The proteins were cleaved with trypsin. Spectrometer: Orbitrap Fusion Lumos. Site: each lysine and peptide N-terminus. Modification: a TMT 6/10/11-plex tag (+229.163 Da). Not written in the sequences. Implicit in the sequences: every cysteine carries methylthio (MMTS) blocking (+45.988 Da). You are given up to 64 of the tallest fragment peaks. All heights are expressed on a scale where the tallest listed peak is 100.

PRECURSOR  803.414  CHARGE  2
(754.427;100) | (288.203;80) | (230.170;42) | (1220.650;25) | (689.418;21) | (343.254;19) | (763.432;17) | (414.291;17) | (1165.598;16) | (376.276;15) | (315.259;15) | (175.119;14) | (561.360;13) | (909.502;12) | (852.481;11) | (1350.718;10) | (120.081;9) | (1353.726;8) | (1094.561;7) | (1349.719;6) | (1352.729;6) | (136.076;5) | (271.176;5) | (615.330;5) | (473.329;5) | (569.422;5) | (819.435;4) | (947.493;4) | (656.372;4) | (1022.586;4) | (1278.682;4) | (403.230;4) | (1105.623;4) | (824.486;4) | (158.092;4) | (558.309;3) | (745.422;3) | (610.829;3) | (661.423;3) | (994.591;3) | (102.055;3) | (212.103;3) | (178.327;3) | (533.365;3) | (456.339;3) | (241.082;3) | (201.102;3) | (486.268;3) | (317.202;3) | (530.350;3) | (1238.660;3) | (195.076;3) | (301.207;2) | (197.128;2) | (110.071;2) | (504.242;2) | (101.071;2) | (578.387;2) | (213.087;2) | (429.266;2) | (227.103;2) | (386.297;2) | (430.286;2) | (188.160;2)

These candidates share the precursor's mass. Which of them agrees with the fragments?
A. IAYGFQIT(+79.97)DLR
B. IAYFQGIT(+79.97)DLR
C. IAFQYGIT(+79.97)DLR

Answer: C, IAFQYGIT(+79.97)DLR. Count of matched b and y ions: 7 for A, 8 for B and 10 for C.

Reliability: firm, 99%
Identified fragments:
| m/z | ion |
|---|---|
| 101.071 | Q immonium |
| 120.081 | F immonium |
| 136.076 | Y immonium |
| 158.092 | y1-NH3 |
| 175.119 | y1 |
| 230.170 | whole tag |
| 271.176 | y2-NH3 |
| 288.203 | y2 |
| 315.259 | a1 |
| 343.254 | b1 |
| 386.297 | a2 |
| 403.230 | y3 |
| 414.291 | b2 |
| 486.268 | y4-H3PO4 |
| 533.365 | a3 |
| 561.360 | b3 |
| 656.372 | y6-H3PO4 |
| 661.423 | a4 |
| 689.418 | b4 |
| 754.427 | p-H3PO4++ |
| 819.435 | y7-H3PO4 |
| 824.486 | a5 |
| 852.481 | b5 |
| 909.502 | b6 |
| 947.493 | y8-H3PO4 |
| 994.591 | a7 |
| 1022.586 | b7 |
| 1094.561 | y9-H3PO4 |
| 1105.623 | b8-H3PO4 |
| 1165.598 | y10-H3PO4 |
| 1220.650 | b9-H3PO4 |